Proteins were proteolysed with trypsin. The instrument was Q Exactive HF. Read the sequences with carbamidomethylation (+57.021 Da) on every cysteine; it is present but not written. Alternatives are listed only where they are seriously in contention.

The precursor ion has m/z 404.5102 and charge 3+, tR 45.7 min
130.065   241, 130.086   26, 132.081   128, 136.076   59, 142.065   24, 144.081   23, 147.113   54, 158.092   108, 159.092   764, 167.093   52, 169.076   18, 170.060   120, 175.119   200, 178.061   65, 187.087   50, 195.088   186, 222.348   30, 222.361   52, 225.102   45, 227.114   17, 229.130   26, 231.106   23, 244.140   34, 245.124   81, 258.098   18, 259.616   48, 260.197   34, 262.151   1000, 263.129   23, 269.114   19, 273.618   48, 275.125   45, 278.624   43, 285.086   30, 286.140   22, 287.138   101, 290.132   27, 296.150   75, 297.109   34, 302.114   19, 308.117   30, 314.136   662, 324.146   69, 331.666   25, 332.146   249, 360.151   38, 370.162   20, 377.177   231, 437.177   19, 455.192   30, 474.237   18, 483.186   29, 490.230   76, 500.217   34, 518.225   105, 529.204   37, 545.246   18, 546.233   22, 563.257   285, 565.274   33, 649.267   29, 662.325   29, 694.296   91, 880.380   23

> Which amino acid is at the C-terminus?
The residue is arginine (R).

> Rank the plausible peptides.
{"GHHWMWDSR": 0.99}

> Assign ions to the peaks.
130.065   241 n/a, 130.086   26 n/a, 132.081   128 n/a, 136.076   59 n/a, 142.065   24 n/a, 144.081   23 n/a, 147.113   54 n/a, 158.092   108 y1-NH3, 159.092   764 imm. W, 167.093   52 a2, 169.076   18 n/a, 170.060   120 n/a, 175.119   200 y1, 178.061   65 n/a, 187.087   50 n/a, 195.088   186 b2, 222.348   30 n/a, 222.361   52 n/a, 225.102   45 n/a, 227.114   17 n/a, 229.130   26 n/a, 231.106   23 n/a, 244.140   34 y2-H2O, 245.124   81 y2-NH3, 258.098   18 n/a, 259.616   48 b4^2, 260.197   34 n/a, 262.151   1000 y2, 263.129   23 n/a, 269.114   19 n/a, 273.618   48 y4-NH3^2, 275.125   45 int(HH), 278.624   43 n/a, 285.086   30 n/a, 286.140   22 n/a, 287.138   101 n/a, 290.132   27 n/a, 296.150   75 int(HW-CO), 297.109   34 n/a, 302.114   19 int(WD), 308.117   30 n/a, 314.136   662 b3-H2O, 324.146   69 int(HW), 331.666   25 n/a, 332.146   249 b3, 360.151   38 y3-NH3, 370.162   20 n/a, 377.177   231 y3, 437.177   19 n/a, 455.192   30 n/a, 474.237   18 n/a, 483.186   29 n/a, 490.230   76 a4, 500.217   34 b4-H2O, 518.225   105 b4, 529.204   37 n/a, 545.246   18 y4-H2O, 546.233   22 y4-NH3, 563.257   285 y4, 565.274   33 n/a, 649.267   29 b5, 662.325   29 n/a, 694.296   91 y5, 880.380   23 y6

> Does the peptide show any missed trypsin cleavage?
Count: 0.

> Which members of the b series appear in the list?
b2, b3, b4 and b5.